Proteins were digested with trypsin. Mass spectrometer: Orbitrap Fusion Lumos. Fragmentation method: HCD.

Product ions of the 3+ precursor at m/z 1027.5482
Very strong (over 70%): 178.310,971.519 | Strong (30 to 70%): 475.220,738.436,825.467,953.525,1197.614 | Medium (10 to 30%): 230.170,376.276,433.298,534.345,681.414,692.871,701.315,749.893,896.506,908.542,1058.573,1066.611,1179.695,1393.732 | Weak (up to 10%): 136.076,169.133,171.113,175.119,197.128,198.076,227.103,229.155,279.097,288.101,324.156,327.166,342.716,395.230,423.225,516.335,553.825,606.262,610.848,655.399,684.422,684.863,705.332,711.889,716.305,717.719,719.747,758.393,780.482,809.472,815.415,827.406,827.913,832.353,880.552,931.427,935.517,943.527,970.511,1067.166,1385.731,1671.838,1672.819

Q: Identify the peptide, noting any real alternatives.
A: (+42.01)-MNPTQK(+229.16)PEPVYDMVILGASGFTGK(+229.16)
Certainty: 0.99

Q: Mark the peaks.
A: Y immonium 136.076, int PV-CO 169.133, int LG 171.113, int PV 197.128, int PE 227.103, intact tag 230.170, int YD 279.097, b2+ 288.101, int PEP 324.156, int PTQ 327.166, y1+ 376.276, int PEPV 423.225, y2+ 433.298, int PVYD 475.220, y3-H2O+ 516.335, y3+ 534.345, int PVYDM 606.262, y4+ 681.414, int PTQK(+229.16) 684.422, int PEPVYD 701.315, int PVYDMV 705.332, y5+ 738.436, y6+ 825.467, b12-H2O++ 827.406, b12-H2O++ M+1 827.913, y7+ 896.506, y8-H2O+ 935.517, a6+ 943.527, y8+ 953.525, b6+ 971.519, y9+ 1066.611, y10+ 1179.695, b8+ 1197.614, b10+ 1393.732, b12+ 1671.838

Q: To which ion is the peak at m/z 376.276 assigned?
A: It is y1+ at m/z 376.276: the last residue (K), charge 1+.

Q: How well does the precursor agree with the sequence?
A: Theory gives m/z 1027.5449; the error is then +3.2 ppm.

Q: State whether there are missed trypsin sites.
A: Zero.